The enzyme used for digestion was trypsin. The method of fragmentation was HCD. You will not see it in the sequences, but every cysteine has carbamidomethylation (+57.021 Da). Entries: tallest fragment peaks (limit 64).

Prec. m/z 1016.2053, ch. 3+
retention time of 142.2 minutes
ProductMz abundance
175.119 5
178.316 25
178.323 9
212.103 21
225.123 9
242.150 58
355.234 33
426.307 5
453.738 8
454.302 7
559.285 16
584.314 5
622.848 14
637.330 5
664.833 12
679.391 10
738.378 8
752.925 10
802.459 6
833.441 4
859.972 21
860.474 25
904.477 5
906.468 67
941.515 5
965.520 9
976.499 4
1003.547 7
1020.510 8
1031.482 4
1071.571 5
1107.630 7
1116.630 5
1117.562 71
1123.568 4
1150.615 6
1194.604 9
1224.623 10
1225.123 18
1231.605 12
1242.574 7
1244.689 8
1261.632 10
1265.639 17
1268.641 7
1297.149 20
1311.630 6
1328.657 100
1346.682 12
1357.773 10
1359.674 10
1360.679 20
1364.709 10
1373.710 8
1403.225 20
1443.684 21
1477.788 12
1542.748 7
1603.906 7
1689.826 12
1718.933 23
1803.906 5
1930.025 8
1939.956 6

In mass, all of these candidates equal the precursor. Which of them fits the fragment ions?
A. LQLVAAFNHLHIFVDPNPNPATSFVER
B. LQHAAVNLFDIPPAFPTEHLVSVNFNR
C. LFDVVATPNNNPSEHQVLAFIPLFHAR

The answer is LQLVAAFNHLHIFVDPNPNPATSFVER, option A. How many b and y ions does each candidate match? 34 for A, 3 for B and 1 for C.

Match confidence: confident, 99%
Peaks accounted for:
1328.657  y12
1117.562  y10
906.468  y8
242.150  b2
355.234  b3
860.474  b15(2+) iso1
1718.933  b15
212.103  PN internal
859.972  b15(2+)
1443.684  y13
1297.149  y23(2+)
1403.225  y25(2+)
559.285  y10(2+)
622.848  b11(2+)
1689.826  y15
664.833  y12(2+)
1346.682  y24(2+)
1231.605  y11
679.391  b12(2+)
752.925  b13(2+)
1261.632  y22(2+)
1357.773  b12
965.520  b17(2+)
225.123  b2-NH3
1930.025  b17
1020.510  y9
1244.689  b11
453.738  y8(2+)
738.378  y6
1107.630  b10
1542.748  y14
1603.906  b14
454.302  b4
802.459  b14(2+)
1311.630  y12-NH3
1939.956  y17
426.307  a4
175.119  y1
637.330  y5